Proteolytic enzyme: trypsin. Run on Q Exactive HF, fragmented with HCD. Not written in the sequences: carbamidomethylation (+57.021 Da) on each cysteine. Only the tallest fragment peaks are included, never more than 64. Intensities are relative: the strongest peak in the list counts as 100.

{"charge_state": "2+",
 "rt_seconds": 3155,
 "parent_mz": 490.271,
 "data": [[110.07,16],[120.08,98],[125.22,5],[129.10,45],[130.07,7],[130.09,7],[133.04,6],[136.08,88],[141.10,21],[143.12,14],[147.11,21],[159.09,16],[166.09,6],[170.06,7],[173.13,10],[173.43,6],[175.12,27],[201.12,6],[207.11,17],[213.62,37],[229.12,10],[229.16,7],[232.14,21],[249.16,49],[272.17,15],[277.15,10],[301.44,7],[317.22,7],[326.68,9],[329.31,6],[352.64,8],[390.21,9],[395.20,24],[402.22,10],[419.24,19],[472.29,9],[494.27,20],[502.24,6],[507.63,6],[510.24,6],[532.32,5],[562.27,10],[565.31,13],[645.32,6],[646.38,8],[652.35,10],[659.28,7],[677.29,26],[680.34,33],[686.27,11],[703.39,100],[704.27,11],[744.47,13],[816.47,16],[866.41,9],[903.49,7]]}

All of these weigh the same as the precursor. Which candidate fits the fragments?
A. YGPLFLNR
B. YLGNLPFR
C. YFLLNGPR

The peptide is YLGNLPFR (B). Looking at matched b and y ions, we get 2 for A, 6 for B and 3 for C.

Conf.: confident, 98%
Peaks accounted for:
y1: 175.12
y3: 419.24
y4: 532.32
y6: 703.39
y7: 816.47
b2: 277.15
y3-NH3: 402.22
a2: 249.16
Imm-F: 120.08
Imm-Y: 136.08